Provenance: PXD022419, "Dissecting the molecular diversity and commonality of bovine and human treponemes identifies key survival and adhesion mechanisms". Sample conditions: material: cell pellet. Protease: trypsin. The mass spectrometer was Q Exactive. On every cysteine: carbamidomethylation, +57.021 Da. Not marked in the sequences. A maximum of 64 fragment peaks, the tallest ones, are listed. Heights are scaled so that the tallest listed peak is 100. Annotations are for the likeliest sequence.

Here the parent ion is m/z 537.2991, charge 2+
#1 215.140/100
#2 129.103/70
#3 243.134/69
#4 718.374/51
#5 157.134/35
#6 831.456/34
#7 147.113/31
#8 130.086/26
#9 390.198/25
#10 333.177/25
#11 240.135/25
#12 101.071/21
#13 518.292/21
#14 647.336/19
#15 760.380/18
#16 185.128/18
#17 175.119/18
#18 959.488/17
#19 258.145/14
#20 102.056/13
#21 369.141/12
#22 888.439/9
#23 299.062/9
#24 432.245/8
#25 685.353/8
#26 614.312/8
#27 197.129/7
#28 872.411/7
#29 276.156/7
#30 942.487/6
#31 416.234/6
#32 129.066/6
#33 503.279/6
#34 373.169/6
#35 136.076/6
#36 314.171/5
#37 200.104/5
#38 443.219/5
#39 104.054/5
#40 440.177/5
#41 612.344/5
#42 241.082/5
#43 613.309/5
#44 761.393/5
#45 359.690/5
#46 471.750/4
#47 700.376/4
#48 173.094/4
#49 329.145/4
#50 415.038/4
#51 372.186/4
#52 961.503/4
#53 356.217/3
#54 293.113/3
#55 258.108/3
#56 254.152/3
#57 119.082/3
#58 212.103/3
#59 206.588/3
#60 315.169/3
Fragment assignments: E immonium 102.056, y1-H2O+ 129.103, y1-NH3+ 130.086, y1+ 147.113, internal LA-CO 157.134, internal LA 185.128, a2+ 215.140, b2+ 243.134, y2-H2O+ 258.145, y2+ 276.156, internal ELA 314.171, y5-H2O++ 315.169, b3+ 356.217, y6++ 359.690, y3-H2O+ 372.186, y3-NH3+ 373.169, y3+ 390.198, y7++ 416.234, y8-H2O++ 471.750, y4+ 518.292, y5+ 647.336, y6+ 718.374, y7+ 831.456, y8-H2O+ 942.487
Call: LELAEKNEK
Reliability: secure
Modifications: none
Error: +6.7 ppm
Share of listed intensity explained: 67%
Bond coverage: 7 of 8
Protein: Ribonuclease Y (rny, A0AA87NRX5)
Residues: 102-110